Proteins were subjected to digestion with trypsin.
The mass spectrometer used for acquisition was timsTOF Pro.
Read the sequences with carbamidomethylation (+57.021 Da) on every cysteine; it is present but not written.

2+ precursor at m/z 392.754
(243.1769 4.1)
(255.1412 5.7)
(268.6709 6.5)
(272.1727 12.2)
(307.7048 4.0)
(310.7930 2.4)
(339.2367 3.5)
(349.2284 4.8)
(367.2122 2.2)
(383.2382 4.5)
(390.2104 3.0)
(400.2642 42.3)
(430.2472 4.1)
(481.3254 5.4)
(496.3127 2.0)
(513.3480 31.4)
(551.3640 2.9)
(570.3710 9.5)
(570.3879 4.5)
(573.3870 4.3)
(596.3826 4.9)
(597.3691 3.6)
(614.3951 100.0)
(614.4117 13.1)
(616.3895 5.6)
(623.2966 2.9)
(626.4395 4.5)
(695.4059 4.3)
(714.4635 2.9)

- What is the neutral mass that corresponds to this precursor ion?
  783.493 Da, which is the difference m/z − 1.00728 multiplied by 2.

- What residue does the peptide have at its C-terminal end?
  Arginine, R.

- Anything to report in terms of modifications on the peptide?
  Modifications to report: none.

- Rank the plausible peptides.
  AVTLKPR
Assignment confidence: 85%

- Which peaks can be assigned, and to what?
  255.1412 y2-NH3, 272.1727 y2, 307.7048 y5 2+, 383.2382 y3-NH3, 400.2642 y3, 496.3127 b5-NH3, 513.3480 b5, 596.3826 y5-H2O, 597.3691 y5-NH3, 614.3951 y5